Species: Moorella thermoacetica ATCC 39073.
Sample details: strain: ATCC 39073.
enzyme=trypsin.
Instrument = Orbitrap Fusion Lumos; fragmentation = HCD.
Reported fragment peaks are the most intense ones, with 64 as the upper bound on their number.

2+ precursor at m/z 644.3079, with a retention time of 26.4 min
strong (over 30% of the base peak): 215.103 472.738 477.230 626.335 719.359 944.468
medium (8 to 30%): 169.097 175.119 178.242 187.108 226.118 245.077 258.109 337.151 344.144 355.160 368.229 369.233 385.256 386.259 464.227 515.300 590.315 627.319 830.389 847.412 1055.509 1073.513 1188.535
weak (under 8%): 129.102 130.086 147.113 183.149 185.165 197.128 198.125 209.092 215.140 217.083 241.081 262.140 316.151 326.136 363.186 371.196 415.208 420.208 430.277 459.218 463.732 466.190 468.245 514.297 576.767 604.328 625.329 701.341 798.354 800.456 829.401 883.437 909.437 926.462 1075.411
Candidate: VDEPQELGGTDK (99%)
Chemical formula: C53H86N14O23
Monoisotopic mass: 1286.5990 Da
Error: +1.7 ppm
Backbone bonds with an ion: 11 of 11
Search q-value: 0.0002
Species: Moorella thermoacetica
Precursor neutral mass: 1286.601 Da
Termini: one end was not made by the enzyme
Residues whose order the peaks leave open: none
What each peak is: 129.102 = y1-H2O | 130.086 = y1-NH3 | 147.113 = y1 | 187.108 = a2 | 198.125 = int PQ-CO | 215.103 = b2 | 217.083 = int TD | 226.118 = int PQ | 245.077 = int DE | 258.109 = int QE | 262.140 = y2 | 316.151 = a3 | 326.136 = b3-H2O | 337.151 = int EPQ-H2O | 344.144 = b3 | 355.160 = int EPQ | 363.186 = y3 | 371.196 = int QEL | 415.208 = y8-H2O 2+ | 420.208 = y4 | 459.218 = y5-H2O | 463.732 = y9-H2O 2+ | 464.227 = y9-NH3 2+ | 468.245 = int PQEL | 472.738 = y9 2+ | 477.230 = y5 | 590.315 = y6 | 701.341 = y7-H2O | 719.359 = y7 | 829.401 = y8-H2O | 830.389 = y8-NH3 | 847.412 = y8 | 926.462 = y9-H2O | 944.468 = y9 | 1055.509 = y10-H2O | 1073.513 = y10 | 1188.535 = y11